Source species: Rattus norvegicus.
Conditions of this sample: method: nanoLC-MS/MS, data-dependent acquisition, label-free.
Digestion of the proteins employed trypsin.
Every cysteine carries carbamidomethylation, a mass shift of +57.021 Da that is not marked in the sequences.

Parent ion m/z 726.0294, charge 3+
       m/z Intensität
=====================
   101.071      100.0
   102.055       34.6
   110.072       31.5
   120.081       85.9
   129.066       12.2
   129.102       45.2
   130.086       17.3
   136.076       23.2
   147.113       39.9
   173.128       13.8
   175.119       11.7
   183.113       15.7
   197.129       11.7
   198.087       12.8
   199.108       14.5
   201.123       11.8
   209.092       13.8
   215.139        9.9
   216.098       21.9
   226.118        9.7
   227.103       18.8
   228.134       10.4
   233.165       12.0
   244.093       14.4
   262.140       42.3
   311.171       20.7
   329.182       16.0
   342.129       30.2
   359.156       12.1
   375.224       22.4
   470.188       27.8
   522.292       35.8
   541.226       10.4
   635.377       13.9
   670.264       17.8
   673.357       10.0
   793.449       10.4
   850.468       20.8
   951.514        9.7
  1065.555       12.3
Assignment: LSQPEDQAEINTGSALFIDK
P(correct): 0.99
Theoretical neutral mass: 2175.0695 Da
Precursor mass error: -1.5 ppm
Share of listed intensity explained: 85%
Stretches of unproven order: L1-S2, P4-I10, S14-A15
Identified fragments: 101.07 [Q immonium], 102.06 [E immonium], 120.08 [F immonium], 129.10 [y1-H2O], 130.09 [y1-NH3], 147.11 [y1], 173.13 [a2], 183.11 [b2-H2O], 198.09 [SQ-H2O internal], 199.11 [PE-CO internal], 201.12 [b2], 209.09 [PE-H2O internal], 216.10 [SQ internal], 226.12 [QP internal], 227.10 [PE internal], 228.13 [IN internal], 244.09 [DQ internal], 262.14 [y2], 311.17 [b3-H2O], 329.18 [b3], 342.13 [PED internal], 375.22 [y3], 470.19 [QPED internal], 522.29 [y4], 541.23 [PEDQA internal], 635.38 [y5], 670.26 [PEDQAE internal], 793.45 [y7], 850.47 [y8], 951.51 [y9], 1065.56 [y10]